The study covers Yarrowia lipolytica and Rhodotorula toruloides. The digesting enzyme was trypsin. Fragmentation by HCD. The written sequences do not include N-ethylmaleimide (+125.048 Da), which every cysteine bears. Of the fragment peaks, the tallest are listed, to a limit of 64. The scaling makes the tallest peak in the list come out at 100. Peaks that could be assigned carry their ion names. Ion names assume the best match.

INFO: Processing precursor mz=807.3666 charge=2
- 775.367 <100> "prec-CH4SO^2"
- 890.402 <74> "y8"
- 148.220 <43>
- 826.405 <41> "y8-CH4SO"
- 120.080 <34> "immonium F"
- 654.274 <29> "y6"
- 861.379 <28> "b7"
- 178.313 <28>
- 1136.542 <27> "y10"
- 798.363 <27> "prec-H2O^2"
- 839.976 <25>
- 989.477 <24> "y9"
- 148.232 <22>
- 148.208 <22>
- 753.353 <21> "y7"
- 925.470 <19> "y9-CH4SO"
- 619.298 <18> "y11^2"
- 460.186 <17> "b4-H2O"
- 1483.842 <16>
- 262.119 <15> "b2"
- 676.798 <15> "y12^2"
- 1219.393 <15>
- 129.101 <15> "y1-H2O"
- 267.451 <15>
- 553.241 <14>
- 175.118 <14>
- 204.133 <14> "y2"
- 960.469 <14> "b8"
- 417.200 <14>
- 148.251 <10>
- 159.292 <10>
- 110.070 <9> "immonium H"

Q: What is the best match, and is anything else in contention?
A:
1. FNDTFVHVTDM[Oxidation]SGK - 99%

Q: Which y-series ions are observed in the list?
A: y2, y6, y7, y8, y9, y10, y11 and y12.

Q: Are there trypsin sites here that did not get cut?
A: No site was missed.

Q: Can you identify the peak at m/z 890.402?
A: The peak at m/z 890.402 is y8: the last 8 residues (HVTDMSGK), charge 1+.